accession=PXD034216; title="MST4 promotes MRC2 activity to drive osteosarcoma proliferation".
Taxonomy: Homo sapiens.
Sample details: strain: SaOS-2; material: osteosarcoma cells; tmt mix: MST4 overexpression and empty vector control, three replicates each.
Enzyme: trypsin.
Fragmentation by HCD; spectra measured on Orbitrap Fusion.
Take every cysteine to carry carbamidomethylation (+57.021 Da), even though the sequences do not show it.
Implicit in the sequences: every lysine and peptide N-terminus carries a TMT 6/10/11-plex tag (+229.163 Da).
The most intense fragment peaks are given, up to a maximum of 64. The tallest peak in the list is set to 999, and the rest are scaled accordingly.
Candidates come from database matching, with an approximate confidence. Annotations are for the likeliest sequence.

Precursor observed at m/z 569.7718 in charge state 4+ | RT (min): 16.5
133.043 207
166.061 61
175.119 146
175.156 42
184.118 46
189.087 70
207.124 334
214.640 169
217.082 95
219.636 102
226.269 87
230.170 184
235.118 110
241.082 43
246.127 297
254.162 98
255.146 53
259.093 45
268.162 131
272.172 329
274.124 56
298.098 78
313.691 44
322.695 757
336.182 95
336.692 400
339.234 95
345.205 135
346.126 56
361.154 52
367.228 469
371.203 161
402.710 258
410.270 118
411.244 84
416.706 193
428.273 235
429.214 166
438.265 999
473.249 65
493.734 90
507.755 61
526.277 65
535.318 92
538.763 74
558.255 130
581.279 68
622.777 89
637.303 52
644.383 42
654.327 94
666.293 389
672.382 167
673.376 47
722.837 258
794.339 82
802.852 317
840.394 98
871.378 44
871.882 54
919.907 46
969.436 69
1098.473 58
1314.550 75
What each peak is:
175.12,y1
272.17,y2
428.27,y3
214.64,y3++
336.18,y5++
429.21,y7++
493.73,y8++
558.26,y9++
622.78,y10++
666.29,y11++
722.84,y12++
802.85,y13++
871.38,y14++
919.91,y15++
367.23,b1
184.12,b1++
438.27,b2
219.64,b2++
535.32,b3
268.16,b3++
672.38,b4
336.69,b4++
416.71,b5++
473.25,b6++
254.16,y2-H2O
255.15,y2-NH3
411.24,y3-NH3
526.28,y4-NH3
654.33,y5-NH3
840.39,y7-NH3
969.44,y8-NH3
1098.47,y9-NH3
1314.55,y11-NH3
794.34,y13-NH3++
507.76,b7-H2O++
339.23,a1
410.27,a2
644.38,a4
189.09,internal SE-CO
207.12,internal PH-CO
217.08,internal SE
235.12,internal PH
241.08,internal EE-H2O
259.09,internal EE
298.10,internal HC
346.13,internal SEE
361.15,internal CLS
133.04,imm(C(cam))
230.17,cleaved tag
871.88,y14++ isotope
Best candidate: HAPHCLSEEEGEQDRPR
How sure: 0.99
Formula: C90[13C]4H147N30[15N]O33S | Calculated mass: 2275.0603 Da | Bonds covered: 14 of 16 | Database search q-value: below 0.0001 | Protein: DnaJ homolog subfamily B member 6 (DNAJB6, O75190) | Location: 271-287 | Protein's organism: Homo sapiens | Observed mass: 2275.058 Da